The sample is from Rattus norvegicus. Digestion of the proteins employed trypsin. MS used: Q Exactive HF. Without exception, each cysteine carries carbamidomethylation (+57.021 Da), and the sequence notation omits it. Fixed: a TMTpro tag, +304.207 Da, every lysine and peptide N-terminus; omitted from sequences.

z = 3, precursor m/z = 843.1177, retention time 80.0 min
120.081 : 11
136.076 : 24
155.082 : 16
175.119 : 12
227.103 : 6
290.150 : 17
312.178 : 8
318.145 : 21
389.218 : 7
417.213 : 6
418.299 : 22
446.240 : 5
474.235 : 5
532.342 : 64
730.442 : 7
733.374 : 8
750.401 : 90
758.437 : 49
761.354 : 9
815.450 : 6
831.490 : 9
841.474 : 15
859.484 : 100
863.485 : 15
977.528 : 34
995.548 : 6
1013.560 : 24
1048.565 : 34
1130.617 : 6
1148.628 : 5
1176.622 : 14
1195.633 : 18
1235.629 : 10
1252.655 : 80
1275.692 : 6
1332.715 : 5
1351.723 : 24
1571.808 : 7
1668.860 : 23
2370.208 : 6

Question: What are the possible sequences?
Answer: INPETPGYVGFANLPNQVHR (prob. 0.99)

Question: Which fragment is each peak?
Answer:
- Imm-F, 120.081
- Imm-Y, 136.076
- internal PG, 155.082
- y1, 175.119
- internal PE, 227.103
- y2, 312.178
- internal PGY, 318.145
- internal PGYV, 417.213
- b1, 418.299
- internal FANL, 446.240
- internal PGYVG, 474.235
- b2, 532.342
- a4, 730.442
- y6-NH3, 733.374
- y6, 750.401
- b4, 758.437
- a5, 831.490
- b5-H2O, 841.474
- b5, 859.484
- y7, 863.485
- y8, 977.528
- b7-H2O, 995.548
- b7, 1013.560
- y9, 1048.565
- a8, 1148.628
- b8, 1176.622
- y10, 1195.633
- y11-NH3, 1235.629
- y11, 1252.655
- b9, 1275.692
- b10, 1332.715
- y12, 1351.723
- y14, 1571.808
- y15, 1668.860

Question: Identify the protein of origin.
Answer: Septin-2 (Septin2, Q91Y81), residues 10 to 29; number of other genes with the same peptide: 1.

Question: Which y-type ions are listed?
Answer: y1, y2, y6, y7, y8, y9, y10, y11, y12, y14 and y15.

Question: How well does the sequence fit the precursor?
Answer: Error in ppm: +0.3 (calculated m/z 843.1174).